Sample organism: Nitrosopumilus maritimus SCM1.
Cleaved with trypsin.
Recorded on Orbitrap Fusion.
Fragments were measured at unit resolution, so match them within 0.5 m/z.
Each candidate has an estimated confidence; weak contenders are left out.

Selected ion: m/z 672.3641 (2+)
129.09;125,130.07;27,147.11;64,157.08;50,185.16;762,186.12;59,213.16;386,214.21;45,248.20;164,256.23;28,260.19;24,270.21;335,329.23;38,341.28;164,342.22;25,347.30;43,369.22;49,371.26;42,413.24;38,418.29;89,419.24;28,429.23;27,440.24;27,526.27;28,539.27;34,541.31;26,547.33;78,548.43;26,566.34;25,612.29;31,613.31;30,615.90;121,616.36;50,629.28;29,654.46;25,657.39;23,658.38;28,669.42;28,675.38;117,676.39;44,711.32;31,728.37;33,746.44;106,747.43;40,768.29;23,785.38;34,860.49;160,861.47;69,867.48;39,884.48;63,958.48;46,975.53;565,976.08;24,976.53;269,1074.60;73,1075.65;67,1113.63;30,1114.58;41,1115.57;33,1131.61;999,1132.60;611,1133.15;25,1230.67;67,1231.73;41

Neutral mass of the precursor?
That works out to 1342.714 Da: (m/z − 1.00728) × 2.

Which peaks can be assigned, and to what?
147.11 y1 +K
248.20 y2 +T
347.30 y3 +V
418.29 y4 +A
547.33 y5 +E
675.38 y6 +Q
746.44 y7 +A
860.49 y8 +N
975.53 y9 +D
1074.60 y10 +V
1131.61 y11 +G
566.34 y11²⁺
1230.67 y12 +V
615.90 y12²⁺
213.16 b2 +IV
270.21 b3 +G
369.22 b4 +V
669.42 b7 +DNA
129.09 y1-H2O
657.39 y6-H2O
658.38 y6-NH3
728.37 y7-H2O
958.48 y9-NH3
1113.63 y11-H2O
1114.58 y11-NH3
185.16 a2
341.28 a4
419.24 y4+i
548.43 y5+i
676.39 y6+i
747.43 y7+i
861.47 y8+i
1115.57 y11-NH3+i
1132.60 y11+i
1231.73 y12+i

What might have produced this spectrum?
- IVGVDNAQEAVTK (very strong)

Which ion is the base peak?
You are looking at y11 at m/z 1131.61, which corresponds to the last 11 residues (GVDNAQEAVTK), charge 1+.

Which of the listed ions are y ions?
y1, y2, y3, y4, y5, y6, y7, y8, y9, y10, y11 and y12.

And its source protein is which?
Rossmann fold nucleotide-binding protein (Nmar_1030, A9A3J4), residues 150 to 162.

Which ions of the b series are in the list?
b2, b3, b4 and b7.